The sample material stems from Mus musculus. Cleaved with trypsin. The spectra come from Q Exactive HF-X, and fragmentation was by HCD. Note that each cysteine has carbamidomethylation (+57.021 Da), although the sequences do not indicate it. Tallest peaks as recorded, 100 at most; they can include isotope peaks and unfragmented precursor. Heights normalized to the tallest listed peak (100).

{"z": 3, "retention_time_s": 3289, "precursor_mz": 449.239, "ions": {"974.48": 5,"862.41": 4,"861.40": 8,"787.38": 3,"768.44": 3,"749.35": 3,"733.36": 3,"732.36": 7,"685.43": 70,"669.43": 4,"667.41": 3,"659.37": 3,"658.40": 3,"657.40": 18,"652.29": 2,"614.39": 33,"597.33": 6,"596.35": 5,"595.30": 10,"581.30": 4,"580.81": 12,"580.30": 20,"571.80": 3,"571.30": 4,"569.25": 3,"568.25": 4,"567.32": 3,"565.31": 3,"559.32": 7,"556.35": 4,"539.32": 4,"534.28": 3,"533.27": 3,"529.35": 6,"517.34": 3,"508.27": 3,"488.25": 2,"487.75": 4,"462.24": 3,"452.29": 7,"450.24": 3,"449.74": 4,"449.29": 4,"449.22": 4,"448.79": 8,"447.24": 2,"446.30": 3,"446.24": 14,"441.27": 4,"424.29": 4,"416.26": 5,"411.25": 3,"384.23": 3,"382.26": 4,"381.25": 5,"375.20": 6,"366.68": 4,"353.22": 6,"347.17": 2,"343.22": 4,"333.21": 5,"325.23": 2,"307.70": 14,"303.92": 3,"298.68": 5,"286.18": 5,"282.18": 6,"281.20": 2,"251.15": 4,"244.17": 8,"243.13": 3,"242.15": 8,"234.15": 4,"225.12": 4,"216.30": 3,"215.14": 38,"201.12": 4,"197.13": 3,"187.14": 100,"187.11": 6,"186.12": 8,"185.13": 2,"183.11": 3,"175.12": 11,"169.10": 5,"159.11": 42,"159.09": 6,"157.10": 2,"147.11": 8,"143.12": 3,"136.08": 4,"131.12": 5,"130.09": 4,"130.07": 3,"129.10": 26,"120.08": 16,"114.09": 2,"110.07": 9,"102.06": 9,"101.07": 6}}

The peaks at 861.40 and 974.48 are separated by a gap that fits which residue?
Subtraction gives 113.08, which matches the residue mass of leucine or isoleucine (L/I) (113.08).

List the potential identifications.
SVGKIEHSFWR
ID confidence: 99%

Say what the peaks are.
- immonium E, 102.06
- immonium H, 110.07
- immonium F, 120.08
- immonium W, 159.09
- a2, 159.11
- b2-H2O, 169.10
- y1, 175.12
- b2, 187.11
- y5^2+, 366.68
- y7^2+, 487.75
- y7^2+ isotope, 488.25
- y3, 508.27
- y9-H2O^2+, 571.30
- y9-H2O^2+ isotope, 571.80
- y9^2+, 580.30
- y9^2+ isotope, 580.81
- y9^2+ 2nd isotope, 581.30
- y4, 595.30
- b6-NH3, 597.33
- y5, 732.36
- y5 isotope, 733.36
- y6, 861.40
- y6 isotope, 862.41
- y7, 974.48

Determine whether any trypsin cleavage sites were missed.
missed=1; after K4.

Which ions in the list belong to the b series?
b2.

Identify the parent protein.
DNA damage-binding protein 1 (Ddb1, Q3U1J4), residues 1064 to 1074.

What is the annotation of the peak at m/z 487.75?
m/z 487.75 is assigned as y7^2+, that is, the last 7 residues (IEHSFWR), charge 2+.